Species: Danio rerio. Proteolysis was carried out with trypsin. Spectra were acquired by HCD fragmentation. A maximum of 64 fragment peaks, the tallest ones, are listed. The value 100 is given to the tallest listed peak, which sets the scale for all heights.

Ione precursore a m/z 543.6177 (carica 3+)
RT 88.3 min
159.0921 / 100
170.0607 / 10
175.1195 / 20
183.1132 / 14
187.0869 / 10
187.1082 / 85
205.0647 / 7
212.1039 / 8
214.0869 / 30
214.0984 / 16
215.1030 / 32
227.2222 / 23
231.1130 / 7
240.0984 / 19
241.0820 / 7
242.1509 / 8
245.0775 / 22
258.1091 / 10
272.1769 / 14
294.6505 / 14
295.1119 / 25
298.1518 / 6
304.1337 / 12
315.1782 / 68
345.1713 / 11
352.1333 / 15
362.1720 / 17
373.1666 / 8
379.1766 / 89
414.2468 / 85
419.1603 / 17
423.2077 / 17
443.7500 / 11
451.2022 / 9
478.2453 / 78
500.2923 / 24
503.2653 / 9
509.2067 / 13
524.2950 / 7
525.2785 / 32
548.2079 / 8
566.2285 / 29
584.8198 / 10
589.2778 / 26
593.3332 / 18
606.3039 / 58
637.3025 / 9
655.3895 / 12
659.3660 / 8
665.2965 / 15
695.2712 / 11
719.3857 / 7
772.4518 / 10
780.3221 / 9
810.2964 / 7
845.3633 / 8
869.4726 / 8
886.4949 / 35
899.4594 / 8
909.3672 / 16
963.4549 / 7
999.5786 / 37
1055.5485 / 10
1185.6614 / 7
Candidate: EQWWLNLRPMQK (0.99)
PTMs: none
Chemical formula: C75H113N21O18S
Theoretical neutral mass: 1627.8293 Da
Bonds covered: 7 of 11
Protein match: ATP-dependent 6-phosphofructokinase (pfklb, A0A0R4ID68)
Assigned peaks: 159.0921: immonium W, 240.0984: b2-H2O, 241.0820: b2-NH3, 258.1091: b2, 443.7500: y7 2+, 500.2923: y8 2+, 503.2653: y4, 584.8198: y9-NH3 2+, 593.3332: y9 2+, 659.3660: y5, 772.4518: y6, 869.4726: y7-NH3, 886.4949: y7, 999.5786: y8, 1185.6614: y9